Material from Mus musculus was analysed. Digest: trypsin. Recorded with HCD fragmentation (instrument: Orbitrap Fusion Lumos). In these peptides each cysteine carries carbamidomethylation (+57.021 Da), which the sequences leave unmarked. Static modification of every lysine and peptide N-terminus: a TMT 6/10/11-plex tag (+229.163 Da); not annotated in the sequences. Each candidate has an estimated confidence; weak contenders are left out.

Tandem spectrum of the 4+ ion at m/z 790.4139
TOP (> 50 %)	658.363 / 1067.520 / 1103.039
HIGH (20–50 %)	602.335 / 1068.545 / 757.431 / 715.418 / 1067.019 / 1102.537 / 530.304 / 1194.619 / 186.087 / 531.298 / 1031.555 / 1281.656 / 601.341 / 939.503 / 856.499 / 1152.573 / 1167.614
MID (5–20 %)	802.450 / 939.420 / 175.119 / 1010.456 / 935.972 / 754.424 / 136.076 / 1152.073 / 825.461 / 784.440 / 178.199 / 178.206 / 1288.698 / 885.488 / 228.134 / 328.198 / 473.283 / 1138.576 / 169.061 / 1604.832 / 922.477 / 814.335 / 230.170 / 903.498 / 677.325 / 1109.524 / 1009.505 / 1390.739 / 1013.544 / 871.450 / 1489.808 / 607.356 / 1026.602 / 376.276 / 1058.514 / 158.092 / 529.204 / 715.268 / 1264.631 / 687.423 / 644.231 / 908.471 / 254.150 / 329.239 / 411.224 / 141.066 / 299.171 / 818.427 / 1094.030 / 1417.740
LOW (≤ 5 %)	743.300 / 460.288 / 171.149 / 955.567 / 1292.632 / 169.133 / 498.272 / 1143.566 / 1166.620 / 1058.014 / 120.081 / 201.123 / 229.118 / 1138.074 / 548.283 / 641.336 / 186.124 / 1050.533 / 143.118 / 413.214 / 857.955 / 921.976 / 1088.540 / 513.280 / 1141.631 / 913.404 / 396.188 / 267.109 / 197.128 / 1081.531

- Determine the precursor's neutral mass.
  Neutral mass: 3157.626 Da; formula: (m/z − 1.00728) × 4.

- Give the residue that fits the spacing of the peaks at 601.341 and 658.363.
  A gap of 57.022 fits glycine (G), residue mass 57.021.

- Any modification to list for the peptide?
  No modification to report.

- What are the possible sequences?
  * VSDAISTQYPVVDHEFDAVVVGAGGAGLR (confidence 99%)

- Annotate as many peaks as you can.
  immonium F: 120.081
immonium Y: 136.076
y1-NH3: 158.092
internal PV-CO: 169.133
y1: 175.119
internal GAG: 186.087
internal PV: 197.128
internal IS: 201.123
internal VGA: 228.134
whole tag: 230.170
internal HE: 267.109
internal GAGL: 299.171
y3-NH3: 328.198
b1: 329.239
internal PVVD: 411.224
y5: 473.283
internal DHEF: 529.204
y6: 530.304
b3: 531.298
internal PVVDH: 548.283
y7: 601.341
b4: 602.335
y8-NH3: 641.336
y8: 658.363
internal PVVDHE: 677.325
a5: 687.423
b5: 715.418
y9: 757.431
b6-H2O: 784.440
b6: 802.450
y10: 856.499
b14++: 871.450
b7-H2O: 885.488
b7: 903.498
b15++: 935.972
y11: 955.567
b16++: 1009.505
b8-H2O: 1013.544
y12: 1026.602
b8: 1031.555
b17-H2O++: 1058.014
b17-NH3++: 1058.514
b17++: 1067.019
b17++ M+1: 1067.520
b18-NH3++: 1094.030
b18++: 1102.537
b18++ M+1: 1103.039
y13: 1141.631
b19-NH3++: 1143.566
b19++: 1152.073
b19++ M+1: 1152.573
a9: 1166.620
b9: 1194.619
y14: 1288.698
b11: 1390.739
y15: 1417.740
b12: 1489.808
b13: 1604.832

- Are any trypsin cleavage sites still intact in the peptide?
  Count: 0.

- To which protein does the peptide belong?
  Succinate dehydrogenase [ubiquinone] flavoprotein subunit, mitochondrial (Sdha, Q8K2B3), residues 47 to 75.

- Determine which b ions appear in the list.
  b1, b3, b4, b5, b6, b7, b8, b9, b11, b12, b13, b14, b15, b16, b17, b18 and b19.

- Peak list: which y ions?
  y1, y5, y6, y7, y8, y9, y10, y11, y12, y13, y14 and y15.